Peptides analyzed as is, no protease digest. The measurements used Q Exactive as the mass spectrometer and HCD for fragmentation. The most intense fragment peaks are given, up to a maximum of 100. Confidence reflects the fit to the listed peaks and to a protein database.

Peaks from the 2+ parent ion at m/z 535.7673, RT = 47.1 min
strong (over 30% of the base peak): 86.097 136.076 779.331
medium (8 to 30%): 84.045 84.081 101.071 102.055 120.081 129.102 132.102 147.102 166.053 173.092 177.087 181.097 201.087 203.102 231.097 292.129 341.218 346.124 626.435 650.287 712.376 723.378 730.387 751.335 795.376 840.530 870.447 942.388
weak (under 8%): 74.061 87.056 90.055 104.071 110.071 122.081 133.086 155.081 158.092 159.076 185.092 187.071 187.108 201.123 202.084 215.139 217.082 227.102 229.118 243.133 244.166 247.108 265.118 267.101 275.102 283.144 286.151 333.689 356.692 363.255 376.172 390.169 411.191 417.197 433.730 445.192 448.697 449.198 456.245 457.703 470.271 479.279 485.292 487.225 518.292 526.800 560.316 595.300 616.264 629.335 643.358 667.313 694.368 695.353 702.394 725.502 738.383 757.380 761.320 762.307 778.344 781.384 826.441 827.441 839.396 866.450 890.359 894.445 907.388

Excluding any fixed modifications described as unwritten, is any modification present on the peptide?
The answer is no.

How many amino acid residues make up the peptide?
9 residues in total.

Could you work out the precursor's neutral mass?
The neutral mass is 1069.520 Da, from (m/z − 1.00728) × 2.

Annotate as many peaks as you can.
{"90.055": "y1", "177.087": "y2", "560.316": "y5", "723.378": "y6", "870.447": "y7", "201.087": "b2", "667.313": "b5", "795.376": "b6", "894.445": "b7", "159.076": "y2-H2O", "650.287": "b5-NH3", "778.344": "b6-NH3", "173.092": "a2", "866.450": "a7", "595.300": "internal-FYRQ", "84.045": "imm E-H2O", "101.071": "imm Q", "102.055": "imm E", "120.081": "imm F", "136.076": "imm Y"}

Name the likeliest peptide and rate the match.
{"AEFYRQVSA": "98%"}
Further peaks fit a co-eluting peptide: TEDVPRKLL/2 at m/z 535.82, with y1 132.102, b2 231.097, b3 346.124, b4 445.192, y5 626.435, y6 725.502, b7 826.441, y7 840.530